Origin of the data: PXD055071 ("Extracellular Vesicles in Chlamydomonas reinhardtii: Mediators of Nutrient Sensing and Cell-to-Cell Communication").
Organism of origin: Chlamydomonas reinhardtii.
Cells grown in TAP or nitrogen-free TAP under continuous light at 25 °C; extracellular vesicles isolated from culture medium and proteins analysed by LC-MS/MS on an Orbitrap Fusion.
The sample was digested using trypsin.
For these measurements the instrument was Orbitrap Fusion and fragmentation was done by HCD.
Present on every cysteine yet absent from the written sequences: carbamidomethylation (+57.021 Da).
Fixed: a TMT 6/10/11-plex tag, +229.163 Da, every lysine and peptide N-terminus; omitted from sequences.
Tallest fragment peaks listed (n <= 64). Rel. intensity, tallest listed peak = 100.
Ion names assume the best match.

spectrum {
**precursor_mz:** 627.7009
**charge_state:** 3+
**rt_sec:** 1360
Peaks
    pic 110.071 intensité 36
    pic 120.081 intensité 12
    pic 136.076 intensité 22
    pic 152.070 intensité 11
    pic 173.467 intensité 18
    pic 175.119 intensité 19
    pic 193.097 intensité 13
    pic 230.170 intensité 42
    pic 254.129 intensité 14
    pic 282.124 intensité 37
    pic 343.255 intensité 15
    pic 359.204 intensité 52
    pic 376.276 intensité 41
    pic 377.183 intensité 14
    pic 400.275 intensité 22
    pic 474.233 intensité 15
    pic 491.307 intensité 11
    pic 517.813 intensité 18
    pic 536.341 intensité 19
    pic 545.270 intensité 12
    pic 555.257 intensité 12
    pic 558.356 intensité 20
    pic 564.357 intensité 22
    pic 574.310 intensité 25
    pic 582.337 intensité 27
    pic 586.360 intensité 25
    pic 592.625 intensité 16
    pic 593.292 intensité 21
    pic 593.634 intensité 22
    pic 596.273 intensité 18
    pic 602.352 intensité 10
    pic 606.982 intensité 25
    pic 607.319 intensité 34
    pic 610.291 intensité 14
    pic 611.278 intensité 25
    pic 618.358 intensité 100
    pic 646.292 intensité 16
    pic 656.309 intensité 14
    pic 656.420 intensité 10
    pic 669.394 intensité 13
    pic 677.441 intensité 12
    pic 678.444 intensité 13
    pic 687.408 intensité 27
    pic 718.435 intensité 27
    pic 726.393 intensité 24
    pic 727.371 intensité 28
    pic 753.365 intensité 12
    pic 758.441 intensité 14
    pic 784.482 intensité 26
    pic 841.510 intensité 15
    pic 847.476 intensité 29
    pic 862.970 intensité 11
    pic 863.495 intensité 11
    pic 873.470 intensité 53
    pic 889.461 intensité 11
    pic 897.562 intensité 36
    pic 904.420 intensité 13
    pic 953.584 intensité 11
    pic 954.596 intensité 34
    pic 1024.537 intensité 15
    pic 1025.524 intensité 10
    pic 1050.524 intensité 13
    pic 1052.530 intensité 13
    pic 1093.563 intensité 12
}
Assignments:
376.28  y1 +K
491.31  y2 +D
718.44  y4 +VQ
847.48  y5 +E
656.42  b4
784.48  b6 +AG
897.56  b7 +L
517.81  b8^2+ +H
582.34  b9^2+ +E
110.07  immonium H
230.17  intact tag
Match: VEVVAGLHEVQDK
Reliability: confident
Modified residues: only the fixed ones
Chemical formula: C78[13C]8H143N19[15N]2O25
Precursor error: +1.9 ppm
Explained intensity: 22%
Bonds covered: 7 of 12